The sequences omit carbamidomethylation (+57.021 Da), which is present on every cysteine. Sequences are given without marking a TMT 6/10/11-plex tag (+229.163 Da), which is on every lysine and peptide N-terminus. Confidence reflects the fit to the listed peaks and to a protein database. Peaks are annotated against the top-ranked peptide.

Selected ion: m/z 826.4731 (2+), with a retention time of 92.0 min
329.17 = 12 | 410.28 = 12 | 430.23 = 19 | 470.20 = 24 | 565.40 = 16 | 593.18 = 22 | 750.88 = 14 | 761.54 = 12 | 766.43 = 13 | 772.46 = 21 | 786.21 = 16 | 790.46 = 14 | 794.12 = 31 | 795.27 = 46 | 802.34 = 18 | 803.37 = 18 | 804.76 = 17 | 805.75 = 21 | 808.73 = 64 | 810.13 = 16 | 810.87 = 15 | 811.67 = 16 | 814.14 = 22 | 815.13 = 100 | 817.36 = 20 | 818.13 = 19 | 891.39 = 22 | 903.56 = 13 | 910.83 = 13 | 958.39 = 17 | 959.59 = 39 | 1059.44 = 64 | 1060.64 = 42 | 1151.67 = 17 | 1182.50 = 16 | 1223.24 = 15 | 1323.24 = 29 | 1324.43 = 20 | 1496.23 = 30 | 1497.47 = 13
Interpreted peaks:
470.20: y4
794.12: y7 +PQV
891.39: y8 +P
1059.44: y10 +PA
329.17: b1 +V
430.23: b2 +T
593.18: b3 +Y
761.54: b5 +PA
1182.50: b9
565.40: a3
817.36: prec-H2O++
1060.64: y10 M+1
Putative peptide: VTYPAPPQVPPTR
Assignment confidence: very strong, 99%
Theoretical neutral mass: 1650.9296 Da; Intensity explained: 31%; Backbone bonds with an ion: 6 of 12; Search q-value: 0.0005; Source protein: Disks large homolog 3 (Dlg3, P70175); Species: Mus musculus; Measured neutral mass: 1650.932 Da; Residues the ladder does not order: P4-A5, P7-V9, P10-R13

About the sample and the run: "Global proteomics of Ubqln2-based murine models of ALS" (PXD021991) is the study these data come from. Organisms in this study: Homo sapiens and Mus musculus. The sample: material: hippocampus; tmt channels: Ubqln2 knockout and wild type littermates mixed; method: TMT10-plex SPS-MS3, Orbitrap Fusion; fraction: 8. The enzyme used for digestion was trypsin. Fragmentation by CID. Fragment tolerance: 0.5 m/z.